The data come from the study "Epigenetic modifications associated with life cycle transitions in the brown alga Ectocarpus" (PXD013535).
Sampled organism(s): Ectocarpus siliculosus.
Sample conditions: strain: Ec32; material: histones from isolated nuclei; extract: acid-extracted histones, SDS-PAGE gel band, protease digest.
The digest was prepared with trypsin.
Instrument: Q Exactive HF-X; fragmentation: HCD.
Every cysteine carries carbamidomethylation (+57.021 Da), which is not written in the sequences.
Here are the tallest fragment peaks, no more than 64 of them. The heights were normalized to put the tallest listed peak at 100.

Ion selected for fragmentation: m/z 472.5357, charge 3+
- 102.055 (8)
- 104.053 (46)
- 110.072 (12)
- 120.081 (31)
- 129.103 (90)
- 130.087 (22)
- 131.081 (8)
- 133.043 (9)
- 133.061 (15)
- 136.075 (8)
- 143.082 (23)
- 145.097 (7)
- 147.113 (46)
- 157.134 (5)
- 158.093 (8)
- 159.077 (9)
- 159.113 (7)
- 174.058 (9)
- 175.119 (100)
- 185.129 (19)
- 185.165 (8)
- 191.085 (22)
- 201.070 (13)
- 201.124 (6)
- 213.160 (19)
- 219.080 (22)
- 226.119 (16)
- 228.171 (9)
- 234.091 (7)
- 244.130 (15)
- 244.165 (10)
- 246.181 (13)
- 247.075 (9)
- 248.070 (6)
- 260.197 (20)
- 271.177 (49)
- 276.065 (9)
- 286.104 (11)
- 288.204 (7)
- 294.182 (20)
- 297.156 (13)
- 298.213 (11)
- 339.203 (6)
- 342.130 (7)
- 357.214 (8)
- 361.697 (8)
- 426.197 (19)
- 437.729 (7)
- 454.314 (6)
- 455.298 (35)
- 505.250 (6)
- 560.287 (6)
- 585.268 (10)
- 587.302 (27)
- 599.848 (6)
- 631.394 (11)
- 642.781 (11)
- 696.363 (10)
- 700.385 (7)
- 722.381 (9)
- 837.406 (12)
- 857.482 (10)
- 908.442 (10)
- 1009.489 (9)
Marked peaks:
y1 +K 147.11
y2 +F 294.18
y6 722.38
y6^2+ 361.70
y7 +D 837.41
y8 +A 908.44
y9 +T 1009.49
y9^2+ 505.25
y10^2+ +C 585.27
y11^2+ +D 642.78
b2 +MD 247.08
y1-18 129.10
y1-17 130.09
a2 219.08
Imm-E 102.06
Imm-M 104.05
Imm-F 120.08
Imm-C(cam) 133.04
Match: MDCTADGNKEFK [high, 99%]
Modifications: only the fixed ones; Theoretical neutral mass: 1414.5857 Da; Precursor error: -0.3 ppm; Cleavages seen: 8 of 11; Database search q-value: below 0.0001; Source protein: protein disulfide-isomerase (Pdi5, D8LG24); Organism: Ectocarpus siliculosus; Precursor neutral mass: 1414.585 Da; Order taken from the database: G7-E10